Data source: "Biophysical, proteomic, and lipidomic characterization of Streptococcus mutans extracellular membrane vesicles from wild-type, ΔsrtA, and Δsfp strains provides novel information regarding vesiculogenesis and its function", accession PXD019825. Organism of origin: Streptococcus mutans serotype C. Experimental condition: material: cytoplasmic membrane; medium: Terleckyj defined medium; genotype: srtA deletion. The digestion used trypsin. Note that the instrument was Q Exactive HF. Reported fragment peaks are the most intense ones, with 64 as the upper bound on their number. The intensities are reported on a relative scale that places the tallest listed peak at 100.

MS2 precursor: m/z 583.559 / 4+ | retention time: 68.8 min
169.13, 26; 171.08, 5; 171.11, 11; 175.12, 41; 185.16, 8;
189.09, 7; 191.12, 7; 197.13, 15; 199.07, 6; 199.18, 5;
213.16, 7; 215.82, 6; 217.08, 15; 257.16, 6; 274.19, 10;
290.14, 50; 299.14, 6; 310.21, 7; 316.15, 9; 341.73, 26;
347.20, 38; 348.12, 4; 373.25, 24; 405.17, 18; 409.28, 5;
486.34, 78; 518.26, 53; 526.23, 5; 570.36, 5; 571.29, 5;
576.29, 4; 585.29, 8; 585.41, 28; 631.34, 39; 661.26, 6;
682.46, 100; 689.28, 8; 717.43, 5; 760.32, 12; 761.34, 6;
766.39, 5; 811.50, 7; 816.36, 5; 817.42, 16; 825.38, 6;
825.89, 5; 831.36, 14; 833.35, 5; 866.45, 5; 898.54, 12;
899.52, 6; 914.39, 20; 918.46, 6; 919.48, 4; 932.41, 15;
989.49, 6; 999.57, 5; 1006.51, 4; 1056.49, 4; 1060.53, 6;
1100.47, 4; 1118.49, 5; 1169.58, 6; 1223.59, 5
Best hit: KKEIAFSN[+0.9840]SYYTSEPVLVVR, probability 95%
Mods: deamidation on N8
Elemental formula: C107H167N25O33
Calculated mass: 2330.2158 Da
Explained intensity: 53%
Bonds covered: 13 of 19
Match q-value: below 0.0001
From protein: ABC transporter substrate-binding protein/permease (IGS65_006610, A0AAX1K1S9)
Measured neutral mass: 2330.207 Da
Order not shown by the fragments: K1-A5, S7-N8, Y11-T12
Peak identities:
PV-CO internal	169.13
TS-H2O internal	171.08
y1	175.12
VL-CO internal	185.16
TS internal	189.09
PV internal	197.13
SE-H2O internal	199.07
VL internal	213.16
SE internal	217.08
y2-NH3	257.16
y2	274.19
PVL internal	310.21
y6(2+)	341.73
y3	373.25
PVLV internal	409.28
y4	486.34
b5	570.36
b10-H2O(2+)	576.29
b10(2+)	585.29
y5	585.41
y6	682.46
b6	717.43
y7	811.50
y8	898.54
b8	919.48
b9-NH3	989.49
b9	1006.51
b10	1169.58